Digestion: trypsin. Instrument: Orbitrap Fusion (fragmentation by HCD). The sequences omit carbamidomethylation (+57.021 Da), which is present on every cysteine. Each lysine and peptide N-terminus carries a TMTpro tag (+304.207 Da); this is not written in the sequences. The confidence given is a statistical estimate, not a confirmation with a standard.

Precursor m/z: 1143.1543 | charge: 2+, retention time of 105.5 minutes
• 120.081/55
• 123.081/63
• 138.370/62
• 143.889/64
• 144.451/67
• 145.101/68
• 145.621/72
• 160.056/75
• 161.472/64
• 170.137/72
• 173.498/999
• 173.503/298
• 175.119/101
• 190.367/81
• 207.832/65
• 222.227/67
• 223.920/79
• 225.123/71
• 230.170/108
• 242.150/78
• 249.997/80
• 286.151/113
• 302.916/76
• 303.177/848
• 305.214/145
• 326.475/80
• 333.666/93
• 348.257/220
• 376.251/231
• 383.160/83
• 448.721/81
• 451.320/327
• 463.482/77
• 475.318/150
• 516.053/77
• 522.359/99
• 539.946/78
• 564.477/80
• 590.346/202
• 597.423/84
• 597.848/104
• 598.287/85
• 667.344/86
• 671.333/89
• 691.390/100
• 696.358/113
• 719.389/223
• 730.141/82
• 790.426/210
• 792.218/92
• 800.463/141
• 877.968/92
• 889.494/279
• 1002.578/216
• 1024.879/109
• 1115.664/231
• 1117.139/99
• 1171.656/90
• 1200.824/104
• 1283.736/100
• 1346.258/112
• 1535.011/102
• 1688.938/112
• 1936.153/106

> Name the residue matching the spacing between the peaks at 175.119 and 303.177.
Difference 128.058, in line with glutamine (Q) (residue mass 128.059).

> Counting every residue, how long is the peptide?
The peptide is 18 residues long.

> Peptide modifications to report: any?
No, nothing to report.

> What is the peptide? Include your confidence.
AVDEAVILLQEIGVLDQR, 0.99

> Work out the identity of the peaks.
| m/z | ion |
|---|---|
| 175.119 | y1 |
| 303.177 | y2 |
| 800.463 | y7 |
| 1283.736 | y11 |
| 376.251 | b1 |
| 475.318 | b2 |
| 590.346 | b3 |
| 719.389 | b4 |
| 790.426 | b5 |
| 889.494 | b6 |
| 1002.578 | b7 |
| 1115.664 | b8 |
| 286.151 | y2-NH3 |
| 348.257 | a1 |
| 691.390 | a4 |
| 305.214 | tag ion |

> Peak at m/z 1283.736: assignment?
m/z 1283.736 corresponds to y11, i.e. the last 11 residues (LLQEIGVLDQR), charge 1+.